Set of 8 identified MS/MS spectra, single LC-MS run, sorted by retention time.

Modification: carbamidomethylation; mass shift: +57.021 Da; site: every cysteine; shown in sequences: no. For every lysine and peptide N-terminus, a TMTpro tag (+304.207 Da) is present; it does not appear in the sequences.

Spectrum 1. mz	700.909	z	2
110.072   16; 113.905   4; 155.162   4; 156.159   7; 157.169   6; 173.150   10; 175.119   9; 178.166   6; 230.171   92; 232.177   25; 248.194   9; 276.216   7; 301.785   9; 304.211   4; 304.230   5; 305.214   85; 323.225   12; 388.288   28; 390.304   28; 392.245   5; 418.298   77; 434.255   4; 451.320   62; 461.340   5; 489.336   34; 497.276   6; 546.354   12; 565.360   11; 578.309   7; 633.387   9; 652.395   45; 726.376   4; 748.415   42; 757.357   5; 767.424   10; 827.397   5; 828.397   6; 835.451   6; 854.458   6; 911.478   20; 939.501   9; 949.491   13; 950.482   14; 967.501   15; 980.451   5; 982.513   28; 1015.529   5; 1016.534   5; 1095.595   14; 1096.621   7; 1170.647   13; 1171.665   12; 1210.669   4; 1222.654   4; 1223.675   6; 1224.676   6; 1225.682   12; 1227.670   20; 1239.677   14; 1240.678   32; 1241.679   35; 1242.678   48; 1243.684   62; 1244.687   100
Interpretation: LAGSDSNK isolated at M+1
Match confidence: secure
Lower-ranked matches: none
Calculated mass: 1398.7964 Da | Explained intensity: 40%
What each peak is: 451.320: y1+ +K, 565.360: y2+ +N, 652.395: y3+ +S, 767.424: y4+ +D, 854.458: y5+ +S, 911.478: y6+ +G, 982.513: y7+ +A, 418.298: b1+ +L, 489.336: b2+ +A, 546.354: b3+ +G, 633.387: b4+ +S, 748.415: b5+ +D, 835.451: b6+ +S, 949.491: b7+ +N, 390.304: a1+, 461.340: a2+, 305.214: intact tag

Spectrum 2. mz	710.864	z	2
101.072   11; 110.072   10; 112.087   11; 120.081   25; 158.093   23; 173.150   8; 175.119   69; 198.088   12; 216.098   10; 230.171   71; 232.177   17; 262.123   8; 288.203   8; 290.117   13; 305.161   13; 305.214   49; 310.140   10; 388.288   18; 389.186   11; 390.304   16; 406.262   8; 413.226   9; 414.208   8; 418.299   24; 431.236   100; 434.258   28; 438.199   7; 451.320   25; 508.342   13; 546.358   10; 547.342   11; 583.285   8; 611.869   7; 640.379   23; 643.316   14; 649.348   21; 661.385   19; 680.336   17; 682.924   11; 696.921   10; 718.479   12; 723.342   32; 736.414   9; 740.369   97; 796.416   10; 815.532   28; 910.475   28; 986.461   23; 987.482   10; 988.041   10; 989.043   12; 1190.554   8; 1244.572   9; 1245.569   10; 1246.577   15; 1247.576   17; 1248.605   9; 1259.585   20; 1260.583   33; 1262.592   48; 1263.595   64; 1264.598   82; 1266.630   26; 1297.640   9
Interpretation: ESQFSSQFR isolated at M+1
Match confidence: probable
Lower-ranked matches: EAQYNSTFR isolated at M+1, outside chance
The fragments do not clearly separate these candidates.
Calculated mass: 1418.7115 Da | Explained intensity: 21%
What each peak is under the best match: 175.119: y1+ +R, 986.461: y8+, 434.258: b1+ +E, 649.348: b3+ +SQ, 796.416: b4+ +F, 158.093: y1-NH3+, 305.161: y2-NH3+, 406.262: a1+, 101.072: Q immonium, 112.087: R-NH3 immonium, 120.081: F immonium, 305.214: intact tag

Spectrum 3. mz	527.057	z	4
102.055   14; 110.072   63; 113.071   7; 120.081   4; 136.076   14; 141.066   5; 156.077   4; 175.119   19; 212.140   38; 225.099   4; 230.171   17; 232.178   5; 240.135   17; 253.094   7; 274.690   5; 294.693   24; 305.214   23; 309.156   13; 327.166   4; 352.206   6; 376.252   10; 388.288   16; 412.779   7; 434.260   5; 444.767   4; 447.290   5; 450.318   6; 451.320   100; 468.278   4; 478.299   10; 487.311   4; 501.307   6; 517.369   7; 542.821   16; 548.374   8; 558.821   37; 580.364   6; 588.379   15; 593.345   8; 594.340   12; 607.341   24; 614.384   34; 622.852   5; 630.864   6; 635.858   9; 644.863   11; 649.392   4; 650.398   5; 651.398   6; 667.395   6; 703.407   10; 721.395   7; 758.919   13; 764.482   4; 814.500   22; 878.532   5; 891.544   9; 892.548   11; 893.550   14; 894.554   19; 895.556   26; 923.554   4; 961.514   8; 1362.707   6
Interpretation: AIRDGAIDATIDHK isolated at M+1
Match confidence: secure
Lower-ranked matches: none
Calculated mass: 2103.1933 Da | Explained intensity: 40%
What each peak is: 451.320: y1+ +K, 588.379: y2+ +H, 294.693: y2++, 703.407: y3+ +D, 352.206: y3++, 376.252: b1+ +A, 444.767: b6++, 501.307: b7++ +I, 558.821: b8++ +D, 594.340: b9++ +A, 644.863: b10++ +T, 758.919: b12++ +ID, 635.858: b10-H2O++, 110.072: H immonium, 305.214: intact tag

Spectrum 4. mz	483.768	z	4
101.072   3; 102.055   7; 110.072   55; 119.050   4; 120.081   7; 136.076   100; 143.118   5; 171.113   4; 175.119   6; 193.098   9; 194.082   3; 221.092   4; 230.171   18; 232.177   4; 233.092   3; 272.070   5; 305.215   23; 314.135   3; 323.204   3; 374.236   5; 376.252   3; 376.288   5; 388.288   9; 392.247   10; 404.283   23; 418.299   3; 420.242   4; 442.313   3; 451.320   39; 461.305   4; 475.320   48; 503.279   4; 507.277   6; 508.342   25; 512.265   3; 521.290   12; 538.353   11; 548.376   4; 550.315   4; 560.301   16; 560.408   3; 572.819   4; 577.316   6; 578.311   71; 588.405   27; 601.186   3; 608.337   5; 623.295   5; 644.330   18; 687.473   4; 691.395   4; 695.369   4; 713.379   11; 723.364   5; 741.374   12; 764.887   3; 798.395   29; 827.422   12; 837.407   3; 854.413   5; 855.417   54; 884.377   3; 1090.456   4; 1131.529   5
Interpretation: VALVNYGEDHGK with a sodium ion in place of a proton (+21.982 Da) (unlocalised)
Match confidence: probable
Lower-ranked matches: none
What each peak is: 451.320: y1+ +K, 508.342: y2+ +G, 323.204: y3++ +H, 1131.529: y7+, 623.295: y8++ +N, 764.887: y11++ +ALV, 404.283: b1+ +V, 475.320: b2+ +A, 588.405: b3+ +L, 687.473: b4+ +V, 741.374: b11++, 376.288: a1+, 560.408: a3+, 193.098: internal YG-CO, 221.092: internal YG, 110.072: H immonium, 136.076: Y immonium, 305.215: intact tag

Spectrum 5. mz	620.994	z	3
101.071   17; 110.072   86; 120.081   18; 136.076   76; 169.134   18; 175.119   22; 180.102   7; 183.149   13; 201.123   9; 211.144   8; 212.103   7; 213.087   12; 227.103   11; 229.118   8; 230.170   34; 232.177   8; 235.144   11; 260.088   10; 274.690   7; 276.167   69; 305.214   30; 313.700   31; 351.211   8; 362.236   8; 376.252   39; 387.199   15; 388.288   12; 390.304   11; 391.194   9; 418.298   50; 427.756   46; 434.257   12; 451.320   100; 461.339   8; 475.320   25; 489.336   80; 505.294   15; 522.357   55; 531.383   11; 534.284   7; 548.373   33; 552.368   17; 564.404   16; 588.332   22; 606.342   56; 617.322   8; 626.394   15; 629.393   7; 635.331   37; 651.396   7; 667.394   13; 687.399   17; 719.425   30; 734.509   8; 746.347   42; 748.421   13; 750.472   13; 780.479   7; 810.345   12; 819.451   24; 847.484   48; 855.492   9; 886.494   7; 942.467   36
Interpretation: AIHLDPVPFDM(+15.99)ER isolated at M+1
Match confidence: secure
Lower-ranked matches: none
Calculated mass: 1858.9572 Da | Explained intensity: 32%
What each peak is: 175.119: y1+ +R, 810.345: y6+, 376.252: b1+ +A, 489.336: b2+ +I, 626.394: b3+ +H, 313.700: b3++, 427.756: b5++ +LD, 387.199: y3-CH4SO+, 746.347: y6-CH4SO+, 942.467: y8-CH4SO+, 461.339: a2+, 110.072: H immonium, 120.081: F immonium, 305.214: intact tag

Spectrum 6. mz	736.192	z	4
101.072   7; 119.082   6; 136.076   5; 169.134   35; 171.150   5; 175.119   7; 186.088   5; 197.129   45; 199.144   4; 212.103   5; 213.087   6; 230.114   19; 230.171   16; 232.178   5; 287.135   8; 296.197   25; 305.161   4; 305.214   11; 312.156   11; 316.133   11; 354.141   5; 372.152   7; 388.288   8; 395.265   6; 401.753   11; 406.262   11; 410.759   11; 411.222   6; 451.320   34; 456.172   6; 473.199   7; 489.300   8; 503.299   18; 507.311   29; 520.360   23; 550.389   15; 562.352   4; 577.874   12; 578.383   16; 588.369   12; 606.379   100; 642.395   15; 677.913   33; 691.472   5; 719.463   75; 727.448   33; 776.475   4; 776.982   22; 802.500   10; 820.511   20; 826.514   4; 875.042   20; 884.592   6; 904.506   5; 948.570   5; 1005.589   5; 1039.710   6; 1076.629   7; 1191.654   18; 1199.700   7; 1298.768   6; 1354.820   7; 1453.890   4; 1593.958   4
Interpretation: TTVITQGADPVVVAEDGKVK isolated at M+2
Match confidence: secure
Lower-ranked matches: none
Calculated mass: 2938.7161 Da | Explained intensity: 83%
What each peak is: 451.320: y1+ +K, 550.389: y2+ +V, 1039.710: y4+ +GK, 520.360: y4++, 577.874: y5++ +D, 642.395: y6++ +E, 1354.820: y7+ +A, 677.913: y7++, 1453.890: y8+ +V, 727.448: y8++, 776.982: y9++ +V, 826.514: y10++ +V, 875.042: y11++ +P, 406.262: b1+ +T, 507.311: b2+ +T, 606.379: b3+ +V, 719.463: b4+ +I, 820.511: b5+ +T, 948.570: b6+ +Q, 1005.589: b7+ +G, 1076.629: b8+ +A, 1191.654: b9+ +D, 489.300: b2-H2O+, 588.369: b3-H2O+, 802.500: b5-H2O+, 578.383: a3+, 691.472: a4+, 169.134: internal PV-CO, 171.150: internal VV-CO, 186.088: internal QG, 197.129: internal PV, 199.144: internal VV, 212.103: internal TQ-H2O, 213.087: internal DP, 230.114: internal TQ, 287.135: internal TQG, 296.197: internal PVV, 312.156: internal DPV, 372.152: internal QGAD, 395.265: internal PVVV, 411.222: internal DPVV, 101.072: Q immonium, 305.214: intact tag

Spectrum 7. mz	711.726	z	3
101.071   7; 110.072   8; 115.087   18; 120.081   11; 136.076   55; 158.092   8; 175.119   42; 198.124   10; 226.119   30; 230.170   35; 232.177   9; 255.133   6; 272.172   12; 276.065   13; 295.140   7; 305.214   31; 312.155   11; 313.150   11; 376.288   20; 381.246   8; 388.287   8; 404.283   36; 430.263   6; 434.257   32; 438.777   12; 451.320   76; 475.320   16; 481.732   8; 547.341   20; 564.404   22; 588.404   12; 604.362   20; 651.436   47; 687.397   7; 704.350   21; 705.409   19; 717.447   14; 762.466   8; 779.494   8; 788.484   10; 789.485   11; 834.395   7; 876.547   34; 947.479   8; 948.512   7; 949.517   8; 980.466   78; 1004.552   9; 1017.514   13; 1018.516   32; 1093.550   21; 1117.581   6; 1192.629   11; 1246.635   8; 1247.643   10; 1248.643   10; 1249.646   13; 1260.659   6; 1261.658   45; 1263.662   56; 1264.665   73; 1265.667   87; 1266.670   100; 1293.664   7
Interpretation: ELGTCDLYPQSLK isolated at M+1
Match confidence: secure
Lower-ranked matches: none
Calculated mass: 2131.1480 Da | Explained intensity: 38%
What each peak is: 451.320: y1+ +K, 564.404: y2+ +L, 651.436: y3+ +S, 779.494: y4+ +Q, 876.547: y5+ +P, 438.777: y5++, 434.257: b1+ +E, 547.341: b2+ +L, 604.362: b3+ +G, 705.409: b4+ +T, 980.466: b6+ +CD, 1093.550: b7+ +L, 762.466: y4-NH3+, 381.246: y4-H2O++, 430.263: y5-NH3++, 687.397: b4-H2O+, 295.140: internal PQS-H2O, 313.150: internal PQS, 101.071: Q immonium, 136.076: Y immonium, 305.214: intact tag

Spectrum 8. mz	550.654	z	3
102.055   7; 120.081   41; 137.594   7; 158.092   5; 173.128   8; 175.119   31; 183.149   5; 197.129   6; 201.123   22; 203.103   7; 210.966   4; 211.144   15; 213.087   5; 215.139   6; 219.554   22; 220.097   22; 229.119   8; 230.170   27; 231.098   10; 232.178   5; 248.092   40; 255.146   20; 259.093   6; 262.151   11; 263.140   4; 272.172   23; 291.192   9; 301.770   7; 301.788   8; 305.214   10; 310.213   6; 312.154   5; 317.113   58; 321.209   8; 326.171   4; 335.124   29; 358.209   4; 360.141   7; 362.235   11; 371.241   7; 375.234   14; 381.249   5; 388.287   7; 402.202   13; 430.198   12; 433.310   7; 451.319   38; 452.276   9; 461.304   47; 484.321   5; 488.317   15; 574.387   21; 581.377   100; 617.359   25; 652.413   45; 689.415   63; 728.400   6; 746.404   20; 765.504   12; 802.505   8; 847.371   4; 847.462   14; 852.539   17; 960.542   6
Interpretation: GVLDLTEEILSR isolated at M+1
Match confidence: secure
Lower-ranked matches: none
Calculated mass: 1647.9368 Da | Explained intensity: 30%
What each peak is: 175.119: y1+ +R, 262.151: y2+ +S, 375.234: y3+ +L, 488.317: y4+ +I, 617.359: y5+ +E, 746.404: y6+ +E, 960.542: y8+ +LT, 362.235: b1+ +G, 461.304: b2+ +V, 574.387: b3+ +L, 689.415: b4+ +D, 802.505: b5+ +L, 158.092: y1-NH3+, 358.209: y3-NH3+, 728.400: y6-H2O+, 433.310: a2+, 360.141: internal TEE, 102.055: E immonium, 305.214: intact tag

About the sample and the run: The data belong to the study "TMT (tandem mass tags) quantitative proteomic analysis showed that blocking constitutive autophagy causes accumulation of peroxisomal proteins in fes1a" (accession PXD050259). The sample comes from Arabidopsis thaliana. Sample conditions: material: seedlings; medium: MS solid medium. The proteins underwent trypsin digestion. MS instrument: Q Exactive HF | fragmentation: HCD.